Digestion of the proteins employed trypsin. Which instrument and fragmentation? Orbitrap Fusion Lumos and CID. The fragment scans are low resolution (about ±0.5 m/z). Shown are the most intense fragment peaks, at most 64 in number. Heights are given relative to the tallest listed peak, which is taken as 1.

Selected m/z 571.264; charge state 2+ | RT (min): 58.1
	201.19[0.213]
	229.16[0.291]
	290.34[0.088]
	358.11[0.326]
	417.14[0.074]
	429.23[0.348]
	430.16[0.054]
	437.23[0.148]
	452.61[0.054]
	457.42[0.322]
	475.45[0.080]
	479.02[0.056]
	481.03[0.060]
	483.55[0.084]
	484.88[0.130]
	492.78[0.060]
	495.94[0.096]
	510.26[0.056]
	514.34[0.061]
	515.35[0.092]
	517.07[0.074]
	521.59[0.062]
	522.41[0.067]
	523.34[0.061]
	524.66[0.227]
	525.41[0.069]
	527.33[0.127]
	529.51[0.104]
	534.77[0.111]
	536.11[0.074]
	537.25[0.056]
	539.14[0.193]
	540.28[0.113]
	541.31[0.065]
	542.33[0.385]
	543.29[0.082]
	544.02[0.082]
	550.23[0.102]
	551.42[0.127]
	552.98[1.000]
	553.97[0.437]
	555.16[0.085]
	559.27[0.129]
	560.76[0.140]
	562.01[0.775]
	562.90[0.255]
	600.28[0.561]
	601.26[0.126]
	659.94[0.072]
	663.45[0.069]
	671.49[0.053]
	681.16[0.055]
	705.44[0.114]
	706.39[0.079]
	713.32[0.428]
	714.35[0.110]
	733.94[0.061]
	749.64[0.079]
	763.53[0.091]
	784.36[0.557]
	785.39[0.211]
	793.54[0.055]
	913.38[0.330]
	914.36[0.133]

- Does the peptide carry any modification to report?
  Yes. Modification entry: dioxidation on M6.

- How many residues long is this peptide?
  It contains 9 residues.

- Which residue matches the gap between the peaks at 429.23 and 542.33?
  For a gap of 113.10, the match is leucine or isoleucine (L/I), with residue mass 113.08.

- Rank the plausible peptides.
  DLEALM[+31.9898]FDR
Est. probability: 0.90

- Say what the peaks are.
  562.01 (precursor-H2O²⁺), 600.28 (y4), 784.36 (y6), 713.32 (y5), 542.33 (b5), 429.23 (b4), 913.38 (y7), 358.11 (b3), 457.42 (y7²⁺), 229.16 (b2), 201.19 (a2), 785.39 (y6+i), 437.23 (y3), 914.36 (y7+i), 601.26 (y4+i), 705.44 (b6), 714.35 (y5+i), 543.29 (b5+i), 430.16 (b4+i)